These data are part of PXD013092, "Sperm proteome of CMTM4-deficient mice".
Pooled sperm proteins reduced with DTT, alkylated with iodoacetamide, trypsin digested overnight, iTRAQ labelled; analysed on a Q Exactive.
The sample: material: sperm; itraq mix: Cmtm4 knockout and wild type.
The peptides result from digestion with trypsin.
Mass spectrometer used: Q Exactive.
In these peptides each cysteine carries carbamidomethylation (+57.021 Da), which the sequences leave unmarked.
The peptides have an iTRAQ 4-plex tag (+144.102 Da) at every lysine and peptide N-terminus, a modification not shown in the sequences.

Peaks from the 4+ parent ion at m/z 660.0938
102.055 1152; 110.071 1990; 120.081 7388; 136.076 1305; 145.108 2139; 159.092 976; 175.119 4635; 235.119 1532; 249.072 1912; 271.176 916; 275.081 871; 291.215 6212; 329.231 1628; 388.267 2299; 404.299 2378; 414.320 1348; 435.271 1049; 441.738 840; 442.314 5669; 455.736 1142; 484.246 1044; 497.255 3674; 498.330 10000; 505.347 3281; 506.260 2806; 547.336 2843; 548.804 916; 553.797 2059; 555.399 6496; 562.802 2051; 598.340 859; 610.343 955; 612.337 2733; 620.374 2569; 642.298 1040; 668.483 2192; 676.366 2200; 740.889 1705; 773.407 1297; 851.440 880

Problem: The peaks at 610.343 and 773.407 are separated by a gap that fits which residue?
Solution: Delta = 163.064; match: tyrosine (Y) (residue mass 163.063).

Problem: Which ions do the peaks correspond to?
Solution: y1 = 291.215, y2 = 404.299, y3 = 505.347, y4 = 620.374, b5 = 610.343, b6 = 773.407, b7++ = 455.736, b8++ = 506.260, b9++ = 562.802, b10++ = 612.337, b11++ = 676.366, b12++ = 740.889, b8-H2O++ = 497.255, b9-H2O++ = 553.797, imm E = 102.055, imm H = 110.071, imm F = 120.081, imm Y = 136.076, tag ion = 145.108

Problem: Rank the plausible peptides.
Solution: AVASHYHTIVQEFENFDTLK (confidence 99%)